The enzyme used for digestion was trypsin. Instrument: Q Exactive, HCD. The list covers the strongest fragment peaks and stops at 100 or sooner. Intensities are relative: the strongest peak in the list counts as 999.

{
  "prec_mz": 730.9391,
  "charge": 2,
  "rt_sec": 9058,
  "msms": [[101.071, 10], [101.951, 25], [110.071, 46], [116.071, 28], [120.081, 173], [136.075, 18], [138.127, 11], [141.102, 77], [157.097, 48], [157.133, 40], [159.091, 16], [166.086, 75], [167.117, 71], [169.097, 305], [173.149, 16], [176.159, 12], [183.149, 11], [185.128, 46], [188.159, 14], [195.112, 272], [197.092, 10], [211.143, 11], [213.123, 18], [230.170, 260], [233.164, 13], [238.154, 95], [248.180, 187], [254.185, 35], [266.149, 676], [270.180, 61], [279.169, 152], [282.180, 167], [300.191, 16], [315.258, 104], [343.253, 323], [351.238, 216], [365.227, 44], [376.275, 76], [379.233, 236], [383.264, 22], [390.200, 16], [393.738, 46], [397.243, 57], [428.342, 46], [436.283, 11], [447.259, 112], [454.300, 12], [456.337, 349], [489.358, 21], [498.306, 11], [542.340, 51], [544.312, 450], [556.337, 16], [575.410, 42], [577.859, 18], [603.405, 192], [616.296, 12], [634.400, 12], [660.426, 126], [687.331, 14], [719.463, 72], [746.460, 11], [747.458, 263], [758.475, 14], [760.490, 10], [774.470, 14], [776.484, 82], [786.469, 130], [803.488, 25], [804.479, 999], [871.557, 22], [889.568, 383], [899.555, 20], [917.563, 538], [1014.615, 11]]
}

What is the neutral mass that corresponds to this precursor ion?
1459.864 Da, calculated as (m/z − 1.00728) × 2.

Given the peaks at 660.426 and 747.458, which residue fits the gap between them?
Observed difference: 87.032. Matching residue: serine (S). Residue mass: 87.032.

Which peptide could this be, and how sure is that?
[TMT6plex]-LLFGSGLPPALF (confident)

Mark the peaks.
- F immonium, 120.08
- internal PA-CO, 141.10
- internal AL-CO, 157.13
- y1, 166.09
- internal PP-CO, 167.12
- internal PA, 169.10
- internal LP-CO, 183.15
- internal AL, 185.13
- internal PP, 195.11
- internal LP, 211.14
- whole tag, 230.17
- internal PPA, 266.15
- y2, 279.17
- internal PAL, 282.18
- a1, 315.26
- b1, 343.25
- internal LPPA, 379.23
- a2, 428.34
- y4, 447.26
- b2, 456.34
- y5, 544.31
- a3, 575.41
- b3, 603.41
- b4, 660.43
- a5, 719.46
- b5, 747.46
- a6, 776.48
- b6-H2O, 786.47
- b6, 804.48
- a7, 889.57
- b7-H2O, 899.56
- b7, 917.56
- b8, 1014.62

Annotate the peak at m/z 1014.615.
m/z 1014.615 corresponds to b8, i.e. the first 8 residues (LLFGSGLP), charge 1+.

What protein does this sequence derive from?
Proteasome assembly chaperone 2 (Psmg2, Q9EST4), residues 253 to 264.

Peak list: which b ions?
b1, b2, b3, b4, b5, b6, b7 and b8.